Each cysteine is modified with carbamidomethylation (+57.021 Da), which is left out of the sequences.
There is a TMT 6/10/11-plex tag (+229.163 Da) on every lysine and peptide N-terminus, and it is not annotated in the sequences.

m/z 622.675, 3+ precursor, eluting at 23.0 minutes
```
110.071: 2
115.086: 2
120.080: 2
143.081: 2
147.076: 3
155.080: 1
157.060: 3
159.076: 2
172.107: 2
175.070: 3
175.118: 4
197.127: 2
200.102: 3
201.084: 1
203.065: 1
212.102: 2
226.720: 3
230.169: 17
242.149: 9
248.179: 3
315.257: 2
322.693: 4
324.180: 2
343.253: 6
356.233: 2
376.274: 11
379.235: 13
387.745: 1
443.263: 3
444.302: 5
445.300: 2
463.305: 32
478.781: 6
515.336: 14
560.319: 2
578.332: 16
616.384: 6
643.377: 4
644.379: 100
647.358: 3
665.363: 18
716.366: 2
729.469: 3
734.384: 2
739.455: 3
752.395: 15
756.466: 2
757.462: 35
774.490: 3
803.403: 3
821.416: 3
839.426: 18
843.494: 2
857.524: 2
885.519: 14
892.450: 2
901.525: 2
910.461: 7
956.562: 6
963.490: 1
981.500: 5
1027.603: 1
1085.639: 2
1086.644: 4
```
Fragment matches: y1 +K (376.274), y2 +S (463.305), y3 +D (578.332), y4 +S (665.363), y5 +S (752.395), y6 +S (839.426), y7 +A (910.461), y8 +A (981.500), b1 +I (343.253), b2 +T (444.302), b3 +A (515.336), b4 +E (644.379), b5 +L (757.462), b6 +Q (885.519), b7 +A (956.562), b8 +A (1027.603), y2-H2O (445.300), y3-H2O (560.319), y4-H2O (647.358), y4-H2O++ (324.180), y5-H2O (734.384), y6-H2O (821.416), y7-H2O (892.450), y8-H2O (963.490), b5-H2O (739.455), a1 (315.257), a4 (616.384), a5 (729.469), a6 (857.524), internal AA-CO (115.086), internal AA (143.081), internal SS-CO (147.076), internal SS-H2O (157.060), internal AS (159.076), internal QA-CO (172.107), internal SS (175.070), internal QA (200.102), internal AE (201.084), internal SD (203.065), internal LQ (242.149), cleaved tag (230.169)
Call: ITAELQAASSSDSK, 0.99
Modified residues: only the fixed ones
Formula: C73[13C]8H138N18[15N]2O29
Share of listed intensity explained: 84%
Precursor neutral mass: 1865.003 Da
Order not fixed by the main ion series: none

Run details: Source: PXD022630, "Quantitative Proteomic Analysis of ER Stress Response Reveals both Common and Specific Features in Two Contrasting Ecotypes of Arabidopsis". Sample origin: Arabidopsis thaliana. The sample: material: whole seedlings. Proteolysis: trypsin. The peptide ions were fragmented by HCD; the mass spectrometer was Q Exactive.